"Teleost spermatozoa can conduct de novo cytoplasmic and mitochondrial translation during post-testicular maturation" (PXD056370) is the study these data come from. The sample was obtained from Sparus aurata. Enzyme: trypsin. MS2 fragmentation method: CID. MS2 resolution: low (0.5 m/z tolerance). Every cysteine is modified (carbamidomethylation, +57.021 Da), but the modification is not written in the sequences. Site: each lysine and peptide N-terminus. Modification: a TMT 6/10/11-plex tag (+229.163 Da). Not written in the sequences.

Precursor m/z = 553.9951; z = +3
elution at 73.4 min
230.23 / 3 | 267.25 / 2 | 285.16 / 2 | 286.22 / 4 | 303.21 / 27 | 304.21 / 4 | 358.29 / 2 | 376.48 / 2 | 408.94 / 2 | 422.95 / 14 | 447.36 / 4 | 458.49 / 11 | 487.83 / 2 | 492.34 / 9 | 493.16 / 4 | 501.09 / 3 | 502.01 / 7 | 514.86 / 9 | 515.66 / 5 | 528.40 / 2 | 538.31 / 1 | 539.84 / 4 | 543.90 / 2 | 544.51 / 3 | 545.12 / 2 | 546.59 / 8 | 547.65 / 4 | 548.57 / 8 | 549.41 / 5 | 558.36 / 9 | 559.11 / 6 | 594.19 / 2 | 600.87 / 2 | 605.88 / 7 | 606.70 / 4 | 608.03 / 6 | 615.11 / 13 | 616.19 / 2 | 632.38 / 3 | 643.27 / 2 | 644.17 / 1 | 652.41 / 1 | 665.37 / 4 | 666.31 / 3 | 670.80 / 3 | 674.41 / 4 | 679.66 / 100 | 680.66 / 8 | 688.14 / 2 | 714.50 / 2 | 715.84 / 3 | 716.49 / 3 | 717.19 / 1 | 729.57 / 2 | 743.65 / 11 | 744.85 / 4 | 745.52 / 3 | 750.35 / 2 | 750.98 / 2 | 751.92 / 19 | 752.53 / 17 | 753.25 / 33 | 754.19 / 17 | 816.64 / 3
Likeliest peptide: KQEALSLEQR
Est. probability: 0.99
Mods: only the fixed ones | Molecular formula: C66[13C]8H128N18[15N]2O22 | Cleavages seen: 7 of 9 | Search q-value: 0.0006 | Neutral mass: 1658.963 Da
Peak identities: {"y2": 303.21, "b3^2": 422.95, "b4^2": 458.49, "b5^2": 514.86, "b6^2": 558.36, "b7^2": 615.11, "y5": 632.38, "b8^2": 679.66, "b9^2": 743.65, "y6": 745.52}